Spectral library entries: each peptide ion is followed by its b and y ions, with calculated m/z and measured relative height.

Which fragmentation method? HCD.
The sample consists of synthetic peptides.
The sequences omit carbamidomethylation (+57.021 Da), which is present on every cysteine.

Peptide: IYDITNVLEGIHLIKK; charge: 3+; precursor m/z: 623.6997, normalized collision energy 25
277.155 10 b2
392.182 6 b3
632.393 3 y11++
638.435 1 y5
682.917 17 y12++
739.459 13 y13++
796.972 100 y14++
808.540 2 y7
878.504 41 y15++
937.583 2 y8
1050.667 2 y9

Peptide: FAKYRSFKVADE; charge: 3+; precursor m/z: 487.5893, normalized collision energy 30
148.060 45 y1
219.113 14 b2
263.087 22 y2
333.690 2 b5++
334.124 5 y3
347.208 1 b3
433.193 2 y4
450.740 2 b7++
476.248 5 y8++
514.787 9 b8++
557.780 23 y9++
561.288 3 y5
564.322 11 b9++
599.840 17 b10++
621.828 86 y10++
657.346 100 y11++
753.404 2 b6
795.388 2 y7
900.473 1 b7
1028.568 2 b8
1114.553 2 y9

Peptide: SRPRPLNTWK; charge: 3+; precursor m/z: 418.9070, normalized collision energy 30
147.113 61 y1
244.140 11 b2
249.151 14 b4++
333.192 7 y2
354.219 9 b6++
379.713 5 y6++
411.241 34 b7++
434.240 5 y3
461.764 100 b8++
506.290 30 y8++
548.283 5 y4
554.804 70 b9++
661.367 5 y5
758.420 5 y6

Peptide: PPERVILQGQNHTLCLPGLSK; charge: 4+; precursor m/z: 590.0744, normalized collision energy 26
147.113 8 y1
234.145 8 y2
457.249 17 b12+++
490.932 25 b13+++
501.303 17 y5
581.970 8 b15+++
616.841 8 b11++
685.370 8 b12++
754.079 100 y20+++
774.418 17 y7
887.502 17 y8
928.994 8 b16++
988.550 8 y9

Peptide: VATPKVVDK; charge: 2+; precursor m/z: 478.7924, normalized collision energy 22
147.113 20 y1
171.113 40 b2
272.160 30 b3
393.740 100 y7++
429.258 30 y8++
685.424 80 y6
786.472 40 y7
810.472 20 b8
857.509 10 y8